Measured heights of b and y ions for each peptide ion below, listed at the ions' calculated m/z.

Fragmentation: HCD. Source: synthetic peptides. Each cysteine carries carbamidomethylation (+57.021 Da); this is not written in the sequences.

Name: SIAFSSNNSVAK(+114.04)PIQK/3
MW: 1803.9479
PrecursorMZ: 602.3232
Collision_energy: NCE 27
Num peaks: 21
147.113 90 y1
201.123 779 b2
272.160 280 b3
275.171 90 y2
399.745 40 y6^2
485.308 999 y4
549.817 30 y9^2
606.838 50 y10^2
650.354 100 y11^2
693.870 350 y12^2
727.446 220 y5
767.405 340 y13^2
798.483 679 y6
802.923 779 y14^2
897.552 250 y7
908.411 40 b9
984.584 200 y8
1098.627 110 y9
1212.670 40 y10
1299.702 30 y11
1386.734 30 y12

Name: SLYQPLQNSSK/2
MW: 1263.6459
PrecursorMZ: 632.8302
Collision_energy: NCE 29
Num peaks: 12
201.123 130 b2
321.177 20 y3
364.187 90 b3
387.211 40 y7^2
435.220 50 y4
492.245 20 b4
532.772 20 y9^2
563.278 50 y5
676.362 30 y6
773.415 999 y7
901.474 80 y8
1064.537 130 y9

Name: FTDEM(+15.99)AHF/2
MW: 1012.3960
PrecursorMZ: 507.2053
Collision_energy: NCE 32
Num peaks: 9
166.086 430 y1
249.123 370 b2
303.145 769 y2
374.182 190 y3
521.218 180 y4
650.260 360 y5
765.287 999 y6
848.324 150 b7
866.335 859 y7

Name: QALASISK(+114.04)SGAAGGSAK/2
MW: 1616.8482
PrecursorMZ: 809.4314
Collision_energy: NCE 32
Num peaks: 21
147.113 60 y1
200.103 300 b2
218.150 60 y2
313.187 330 b3
362.203 50 y4
384.224 80 b4
419.225 180 y5
490.262 180 y6
517.765 90 y11^2
561.299 60 y7
574.307 50 y12^2
617.823 50 y13^2
618.321 310 y8
653.341 60 y14^2
705.353 619 y9
947.490 260 y10
1034.522 999 y11
1147.607 220 y12
1234.639 519 y13
1305.676 380 y14
1418.760 80 y15

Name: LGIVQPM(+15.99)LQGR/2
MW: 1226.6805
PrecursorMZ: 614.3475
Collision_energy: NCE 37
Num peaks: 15
171.113 169 b2
175.119 254 y1
232.140 102 y2
284.197 474 b3
359.189 152 y6^2
360.199 85 y3
383.265 85 b4
473.283 135 y4
620.318 68 y5
717.371 999 y6
845.430 288 y7
868.496 17 b8
944.498 169 y8
1057.582 17 y9
1114.604 34 y10

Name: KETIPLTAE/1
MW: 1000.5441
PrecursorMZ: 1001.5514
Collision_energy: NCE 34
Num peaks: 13
148.060 80 y1
219.098 40 y2
258.145 260 b2
320.145 210 y3
359.193 110 b3
433.229 40 y4
472.277 280 b4
530.282 999 y5
569.329 70 b5
643.366 50 y6
682.413 70 b6
783.461 60 b7
854.498 60 b8

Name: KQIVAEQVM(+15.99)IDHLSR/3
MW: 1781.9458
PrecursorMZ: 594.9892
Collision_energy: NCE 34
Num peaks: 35
175.119 130 y1
256.651 140 y4^2
257.161 170 b2
262.151 270 y2
314.164 50 y5^2
335.200 90 b6^2
370.245 220 b3
370.706 80 y6^2
375.235 270 y3
399.229 70 b7^2
444.224 150 y7^2
448.764 40 b8^2
469.313 190 b4
493.758 120 y8^2
512.294 999 y4
522.281 20 b9^2
540.350 180 b5
557.787 70 y9^2
622.309 130 y10^2
627.321 769 y5
657.827 250 y11^2
669.393 260 b6
707.361 140 y12^2
740.405 669 y6
763.903 130 y13^2
797.452 360 b7
827.933 20 y14^2
887.440 470 y7
896.520 130 b8
986.509 230 y8
1043.555 30 b9
1114.567 130 y9
1243.610 80 y10
1314.647 100 y11
1413.715 20 y12

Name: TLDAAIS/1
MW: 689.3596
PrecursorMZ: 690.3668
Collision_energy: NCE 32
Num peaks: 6
215.139 454 b2
219.134 102 y2
330.166 999 b3
401.203 534 b4
472.240 851 b5
585.324 91 b6

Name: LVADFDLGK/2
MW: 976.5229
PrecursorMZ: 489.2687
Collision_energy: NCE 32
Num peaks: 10
147.113 30 y1
204.134 110 y2
213.160 270 b2
284.197 20 b3
317.218 180 y3
432.245 70 y4
579.314 170 y5
694.341 130 y6
765.378 999 y7
864.446 150 y8

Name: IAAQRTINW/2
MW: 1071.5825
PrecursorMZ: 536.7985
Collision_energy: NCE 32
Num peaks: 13
185.128 390 b2
205.097 190 y1
256.166 30 b3
319.140 130 y2
444.738 10 y7^2
540.325 50 b5
641.373 170 b6
689.373 100 y5
754.457 250 b7
817.432 190 y6
868.500 370 b8
888.469 999 y7
959.506 649 y8

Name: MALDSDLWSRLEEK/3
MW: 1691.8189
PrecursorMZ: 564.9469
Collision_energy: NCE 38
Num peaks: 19
147.113 490 y1
203.085 949 b2
276.155 380 y2
405.198 60 y3
474.251 160 y7^2
518.282 110 y4
530.793 290 y8^2
588.306 100 y9^2
631.822 420 y10^2
674.383 150 y5
689.336 380 y11^2
745.878 270 y12^2
761.415 849 y6
781.396 130 y13^2
947.495 999 y7
1060.579 400 y8
1175.605 180 y9
1262.638 260 y10
1377.664 280 y11

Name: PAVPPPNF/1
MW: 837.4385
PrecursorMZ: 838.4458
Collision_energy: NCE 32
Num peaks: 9
169.097 30 b2
268.166 30 b3
280.129 30 y2
365.218 70 b4
377.182 190 y3
462.271 10 b5
474.235 729 y4
571.287 999 y5
670.356 10 y6